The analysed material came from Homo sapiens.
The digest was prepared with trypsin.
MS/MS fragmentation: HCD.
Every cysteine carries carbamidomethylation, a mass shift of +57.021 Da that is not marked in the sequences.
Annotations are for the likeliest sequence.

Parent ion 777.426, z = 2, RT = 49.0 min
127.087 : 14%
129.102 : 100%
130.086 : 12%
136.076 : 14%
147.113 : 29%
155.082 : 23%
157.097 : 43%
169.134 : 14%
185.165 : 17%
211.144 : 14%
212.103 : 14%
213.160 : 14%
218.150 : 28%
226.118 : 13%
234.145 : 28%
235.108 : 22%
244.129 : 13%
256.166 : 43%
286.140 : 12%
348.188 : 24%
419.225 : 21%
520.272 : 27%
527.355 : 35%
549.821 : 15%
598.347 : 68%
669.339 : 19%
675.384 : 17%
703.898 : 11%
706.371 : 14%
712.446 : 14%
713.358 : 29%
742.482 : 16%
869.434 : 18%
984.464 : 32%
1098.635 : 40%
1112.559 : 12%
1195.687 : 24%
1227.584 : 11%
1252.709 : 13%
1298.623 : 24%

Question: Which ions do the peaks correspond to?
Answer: y1-H2O = 129.102, y11^2 = 598.347, y10 = 1098.635, y5 = 527.355, y1 = 147.113, y2 = 218.150, y11 = 1195.687, PPCVSK internal = 669.339, y13^2 = 675.384, y7 = 742.482, y10^2 = 549.821, GPG internal = 212.103, y12 = 1252.709, y1-NH3 = 130.086, y14^2 = 703.898

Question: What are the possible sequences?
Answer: FGPGPPCVSKPLVAK
Estimated probability: 99%

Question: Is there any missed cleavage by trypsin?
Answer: There are none.

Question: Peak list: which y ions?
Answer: y1, y2, y5, y7, y10, y11, y12, y13 and y14.